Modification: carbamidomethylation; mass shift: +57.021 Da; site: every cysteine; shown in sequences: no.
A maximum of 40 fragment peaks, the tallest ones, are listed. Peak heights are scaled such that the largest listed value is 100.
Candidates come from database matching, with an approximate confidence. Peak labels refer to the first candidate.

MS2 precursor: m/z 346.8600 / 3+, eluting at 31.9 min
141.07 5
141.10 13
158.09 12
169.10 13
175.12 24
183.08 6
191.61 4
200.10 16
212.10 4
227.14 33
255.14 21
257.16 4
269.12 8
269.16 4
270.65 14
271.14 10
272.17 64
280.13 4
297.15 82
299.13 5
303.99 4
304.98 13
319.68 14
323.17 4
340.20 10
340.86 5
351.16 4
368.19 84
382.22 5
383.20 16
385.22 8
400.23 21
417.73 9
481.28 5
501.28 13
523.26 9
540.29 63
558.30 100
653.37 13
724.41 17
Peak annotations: y1 = 175.12, y2 = 272.17, y3 = 400.23, y4 = 501.28, y5 = 558.30, b2 = 169.10, b3 = 297.15, b4 = 368.19, b5 = 481.28, y1-NH3 = 158.09, y2-NH3 = 255.14, y3-H2O = 382.22, y3-NH3 = 383.20, y5-H2O = 540.29, y5-H2O++ = 270.65, y5-NH3++ = 271.14, y6-H2O = 653.37, y7-H2O = 724.41, b3-NH3 = 280.13, b4-NH3 = 351.16, a2 = 141.10, a3 = 269.16, a4 = 340.20, p-H2O+++ = 340.86, AQ internal = 200.10
Leading candidate: PAQAIGTQPR 99%
Mods: none; Elemental formula: C44H75N15O14; Monoisotopic mass: 1037.5618 Da; Intensity explained: 83%; Taxon: Homo sapiens; Neutral mass: 1037.558 Da

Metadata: organism=Homo sapiens. The enzyme used for digestion was trypsin. Fragmented using HCD.